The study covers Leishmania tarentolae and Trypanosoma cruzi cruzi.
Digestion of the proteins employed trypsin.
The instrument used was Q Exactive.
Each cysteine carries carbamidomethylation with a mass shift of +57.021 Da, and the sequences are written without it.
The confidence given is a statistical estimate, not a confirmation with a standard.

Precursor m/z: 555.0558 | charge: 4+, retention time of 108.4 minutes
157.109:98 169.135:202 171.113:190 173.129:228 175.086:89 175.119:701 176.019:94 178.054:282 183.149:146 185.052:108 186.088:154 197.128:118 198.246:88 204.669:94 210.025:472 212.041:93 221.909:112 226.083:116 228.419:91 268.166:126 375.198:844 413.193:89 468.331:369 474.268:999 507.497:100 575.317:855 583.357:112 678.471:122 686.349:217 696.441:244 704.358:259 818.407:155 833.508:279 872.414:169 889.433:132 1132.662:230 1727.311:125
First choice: RELALLHGLEPVANETVAER
Reliability: 99%
Also possible: nothing close
Formula: C96H161N29O31 | Error: +1.2 ppm | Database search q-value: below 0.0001 | Protein match: Uncharacterized protein (LtaPh_2719700, A0A640KKQ5)
Matched peaks:
y1+: 175.119
y3+: 375.198
y4+: 474.268
y5+: 575.317
y6+: 704.358
y7+: 818.407
y8+: 889.433
b5+: 583.357
b6+: 696.441
b7+: 833.508
y1-H2O+: 157.109
y6-H2O+: 686.349
y8-NH3+: 872.414
PV-CO internal: 169.135
GL internal: 171.113
AN internal: 186.088
PV internal: 197.128
PVA internal: 268.166